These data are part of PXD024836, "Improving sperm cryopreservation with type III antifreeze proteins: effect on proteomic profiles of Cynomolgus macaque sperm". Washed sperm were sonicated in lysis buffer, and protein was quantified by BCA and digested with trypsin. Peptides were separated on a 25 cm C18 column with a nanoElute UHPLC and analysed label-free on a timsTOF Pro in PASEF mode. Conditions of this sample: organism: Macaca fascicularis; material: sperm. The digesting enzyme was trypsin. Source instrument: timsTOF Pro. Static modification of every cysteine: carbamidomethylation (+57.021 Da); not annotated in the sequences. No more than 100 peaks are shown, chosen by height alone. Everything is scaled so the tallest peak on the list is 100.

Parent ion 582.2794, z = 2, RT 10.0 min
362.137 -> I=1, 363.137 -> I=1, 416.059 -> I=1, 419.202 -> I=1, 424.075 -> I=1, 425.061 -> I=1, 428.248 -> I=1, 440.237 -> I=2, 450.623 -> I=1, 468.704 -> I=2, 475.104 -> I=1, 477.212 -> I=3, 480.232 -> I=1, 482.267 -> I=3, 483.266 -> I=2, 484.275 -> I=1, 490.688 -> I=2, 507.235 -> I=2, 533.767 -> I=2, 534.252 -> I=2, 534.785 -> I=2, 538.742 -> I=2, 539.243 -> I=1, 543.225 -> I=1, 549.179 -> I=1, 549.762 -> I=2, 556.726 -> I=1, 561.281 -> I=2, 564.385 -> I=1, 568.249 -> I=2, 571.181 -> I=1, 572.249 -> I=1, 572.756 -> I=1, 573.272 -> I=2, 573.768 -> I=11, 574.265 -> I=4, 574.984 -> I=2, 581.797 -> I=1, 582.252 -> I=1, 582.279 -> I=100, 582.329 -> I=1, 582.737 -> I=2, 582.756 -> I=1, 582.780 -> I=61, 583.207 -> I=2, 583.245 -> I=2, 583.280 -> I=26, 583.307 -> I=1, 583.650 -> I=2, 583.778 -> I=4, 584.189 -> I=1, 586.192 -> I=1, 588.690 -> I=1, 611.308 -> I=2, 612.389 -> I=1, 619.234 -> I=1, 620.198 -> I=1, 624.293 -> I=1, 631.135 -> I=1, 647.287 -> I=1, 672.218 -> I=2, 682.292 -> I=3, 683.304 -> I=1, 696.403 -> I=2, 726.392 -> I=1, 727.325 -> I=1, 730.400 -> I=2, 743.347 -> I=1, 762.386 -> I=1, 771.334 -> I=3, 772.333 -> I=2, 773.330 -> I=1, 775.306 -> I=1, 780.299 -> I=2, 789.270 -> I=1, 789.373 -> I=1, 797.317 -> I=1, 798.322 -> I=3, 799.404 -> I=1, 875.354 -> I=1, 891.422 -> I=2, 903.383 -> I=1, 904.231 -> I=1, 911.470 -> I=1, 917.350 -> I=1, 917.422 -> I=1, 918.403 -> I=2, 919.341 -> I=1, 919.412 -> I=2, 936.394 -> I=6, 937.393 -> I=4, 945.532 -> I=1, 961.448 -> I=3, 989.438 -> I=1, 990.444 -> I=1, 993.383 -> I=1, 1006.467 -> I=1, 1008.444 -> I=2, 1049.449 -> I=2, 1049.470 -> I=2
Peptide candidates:
1. PIRDECFAR [confident, 99%]
Modified residues: only the fixed ones; Precursor error: -9.5 ppm; Explained intensity: 44%; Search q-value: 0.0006; Neutral mass: 1162.544 Da
Fragment ions:
| m/z | ion |
|---|---|
| 582.279 | precursor^2+ |
| 573.768 | precursor-NH3^2+ |
| 936.394 | y7-NH3 |
| 574.265 | precursor-NH3^2+ 13C |
| 937.393 | y7-NH3 13C |
| 682.292 | y5 |
| 771.334 | b6 |
| 477.212 | y7^2+ |
| 482.267 | b4 |
| 961.448 | a8 |
| 772.333 | b6 13C |
| 918.403 | b7 |
| 573.272 | precursor-H2O^2+ |
| 919.412 | b7 13C |
| 1049.470 | y8-NH3 |
| 611.308 | b5 |
| 989.438 | b8 |
| 990.444 | b8 13C |
| 743.347 | a6 |
| 797.317 | y6 |
| 773.330 | b6 13C2 |